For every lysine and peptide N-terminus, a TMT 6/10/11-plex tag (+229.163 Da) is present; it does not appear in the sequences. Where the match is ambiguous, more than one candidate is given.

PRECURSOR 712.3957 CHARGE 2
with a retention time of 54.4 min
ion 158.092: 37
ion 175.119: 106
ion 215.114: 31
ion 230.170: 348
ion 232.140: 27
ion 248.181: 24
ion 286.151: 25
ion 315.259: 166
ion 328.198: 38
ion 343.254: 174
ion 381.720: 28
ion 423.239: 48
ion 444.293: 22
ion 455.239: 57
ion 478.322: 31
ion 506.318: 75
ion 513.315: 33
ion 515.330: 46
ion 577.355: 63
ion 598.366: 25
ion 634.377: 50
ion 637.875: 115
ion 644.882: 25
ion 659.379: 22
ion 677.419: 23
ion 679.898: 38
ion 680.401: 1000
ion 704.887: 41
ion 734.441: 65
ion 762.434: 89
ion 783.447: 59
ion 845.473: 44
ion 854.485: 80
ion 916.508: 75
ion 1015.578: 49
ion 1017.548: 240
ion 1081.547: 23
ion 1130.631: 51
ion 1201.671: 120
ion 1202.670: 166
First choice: IYAGQM(ox)AVLGR (prob. 0.99)
Modifications: oxidation on M6; Chemical formula: C60[13C]4H107N16[15N]O17S; Error: -6.2 ppm; Explained intensity: 78%; Bond coverage: 9 of 10; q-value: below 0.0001; Protein's organism: Equus caballus; Neutral mass: 1422.777 Da
Marked peaks: {"175.119": "y(1)", "232.140": "y(2)", "444.293": "y(4)", "515.330": "y(5)", "1081.547": "y(10)", "343.254": "b(1)", "506.318": "b(2)", "577.355": "b(3)", "634.377": "b(4)", "762.434": "b(5)", "158.092": "y(1)-NH3", "215.114": "y(2)-NH3", "328.198": "y(3)-NH3", "598.366": "y(6)-CH4SO", "783.447": "y(8)-CH4SO", "854.485": "y(9)-CH4SO", "1017.548": "y(10)-CH4SO", "845.473": "b(6)-CH4SO", "916.508": "b(7)-CH4SO", "1015.578": "b(8)-CH4SO", "315.259": "a(1)", "478.322": "a(2)", "734.441": "a(5)", "680.401": "p-CH4SO^2", "230.170": "intact tag"}

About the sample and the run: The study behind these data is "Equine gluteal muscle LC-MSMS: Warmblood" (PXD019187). This one is from Equus caballus. Conditions of this sample: strain: Warmblood; material: gluteus medius muscle; mixed groups: myofibrillar myopathy and control horses in one TMT10 set; extract: RIPA buffer protein extract, tryptic peptides. Proteolysis: trypsin. Data acquired on Q Exactive HF.